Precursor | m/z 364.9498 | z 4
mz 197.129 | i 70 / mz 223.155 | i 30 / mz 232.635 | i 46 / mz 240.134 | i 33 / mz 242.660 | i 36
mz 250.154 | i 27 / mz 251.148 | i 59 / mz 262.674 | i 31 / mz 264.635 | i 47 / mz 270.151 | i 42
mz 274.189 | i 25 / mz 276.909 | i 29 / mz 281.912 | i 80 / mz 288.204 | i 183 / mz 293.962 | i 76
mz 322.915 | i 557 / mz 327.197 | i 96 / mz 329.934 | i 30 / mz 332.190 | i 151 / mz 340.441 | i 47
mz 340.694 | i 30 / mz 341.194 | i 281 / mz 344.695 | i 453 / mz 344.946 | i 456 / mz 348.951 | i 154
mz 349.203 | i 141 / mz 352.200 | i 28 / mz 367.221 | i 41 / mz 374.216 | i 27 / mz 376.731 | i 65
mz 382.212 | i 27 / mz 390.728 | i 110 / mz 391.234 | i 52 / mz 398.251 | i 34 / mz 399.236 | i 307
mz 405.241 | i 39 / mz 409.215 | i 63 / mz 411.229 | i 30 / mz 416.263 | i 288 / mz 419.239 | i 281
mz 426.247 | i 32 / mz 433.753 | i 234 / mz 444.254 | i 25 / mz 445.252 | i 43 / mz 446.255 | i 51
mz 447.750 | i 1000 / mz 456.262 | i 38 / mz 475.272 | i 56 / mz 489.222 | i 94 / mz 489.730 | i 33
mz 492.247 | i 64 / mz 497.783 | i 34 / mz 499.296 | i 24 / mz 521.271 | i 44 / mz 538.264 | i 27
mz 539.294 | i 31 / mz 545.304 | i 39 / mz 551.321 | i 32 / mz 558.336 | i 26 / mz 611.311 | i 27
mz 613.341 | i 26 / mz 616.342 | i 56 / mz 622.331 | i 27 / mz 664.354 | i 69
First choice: RARPAEVGGM[Oxidation]QLR
Posterior probability: 99%
Modified residues: oxidation on M10
Formula: C59H105N23O18S
Theoretical neutral mass: 1455.7729 Da
Mass error: -1.9 ppm
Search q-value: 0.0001
Observed mass: 1455.770 Da
Stretches of unproven order: R1-E6, L12-R13
Fragment matches: y(2) (288.204); b(6)-18^2 (332.190); b(6)^2 (341.194); p-64^4 (348.951); p-64^4 M+1 (349.203); b(3)-17 (367.221); b(7)-17^2 (382.212); b(7)^2 (390.728); y(3)-18 (398.251); y(3)-17 (399.236); y(3) (416.263); b(8)^2 (419.239); b(9)^2 (447.750); y(4)-64 (499.296); b(10)^2 (521.271); y(6)-64 (613.341); b(6)-17 (664.354)

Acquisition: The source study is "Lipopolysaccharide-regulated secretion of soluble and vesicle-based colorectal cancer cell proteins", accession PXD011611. This sample is of Homo sapiens origin. The digesting enzyme was trypsin. Instrument and fragmentation method: Q Exactive, HCD.